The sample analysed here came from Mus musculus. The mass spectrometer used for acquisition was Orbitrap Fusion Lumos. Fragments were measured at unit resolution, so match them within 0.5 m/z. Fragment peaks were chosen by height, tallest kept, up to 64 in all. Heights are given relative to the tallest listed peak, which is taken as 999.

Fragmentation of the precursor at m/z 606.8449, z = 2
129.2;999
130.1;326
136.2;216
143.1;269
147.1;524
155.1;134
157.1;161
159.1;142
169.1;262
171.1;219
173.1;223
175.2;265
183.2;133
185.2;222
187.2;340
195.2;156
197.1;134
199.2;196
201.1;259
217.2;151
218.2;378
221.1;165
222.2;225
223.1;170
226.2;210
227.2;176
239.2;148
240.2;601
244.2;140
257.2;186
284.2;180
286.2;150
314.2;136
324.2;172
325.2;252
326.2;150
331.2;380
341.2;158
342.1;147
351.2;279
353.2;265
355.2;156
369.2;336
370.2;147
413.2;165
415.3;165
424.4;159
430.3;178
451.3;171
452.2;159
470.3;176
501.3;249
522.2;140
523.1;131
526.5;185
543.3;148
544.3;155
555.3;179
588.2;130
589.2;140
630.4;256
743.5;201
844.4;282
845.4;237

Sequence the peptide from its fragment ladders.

Neutral mass 1211.675 Da (precursor m/z 606.8449, 2+).

From the C-terminus, the y series, with water plus one proton (19.018) as its origin:
y1 147.1: +128.1 = K/Q
y2 218.2: +71.1 = A
y3 331.2: +113.0 = L/I
y4 430.3: +99.1 = V
y5 501.3: +71.0 = A
y6 630.4: +129.1 = E
y7 743.5: +113.1 = L/I
y8 844.4: +100.9 = T
Last y ion to whole peptide (MH+): 368.3 = a gap, not read here

b series from the N-terminal end, starting value H+ (1.007):
b ion 240.2: +239.2 = a gap, not read here
b ion 369.2: +129.0 = E
b ion 470.3: +101.1 = T

Combined: [239.2]ETLEAVLA(K/Q). These steps give only the mass of each gap. L is written for L/I.

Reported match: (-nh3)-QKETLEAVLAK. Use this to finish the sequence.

The gap of 239.2 is (-nh3)-QK, calculated 239.127.
Total: 1211.676 Da calculated, 1211.675 Da from the precursor.

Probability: 99%
Explained peaks: 147.1 y1 +K, 218.2 y2 +A, 331.2 y3 +L, 430.3 y4 +V, 501.3 y5 +A, 630.4 y6 +E, 743.5 y7 +L, 844.4 y8 +T, 240.2 b2 +(-nh3)-QK, 369.2 b3 +E, 470.3 b4 +T, 129.2 y1-H2O, 201.1 y2-NH3, 314.2 y3-NH3, 413.2 y4-NH3, 222.2 b2-H2O, 351.2 b3-H2O, 341.2 a3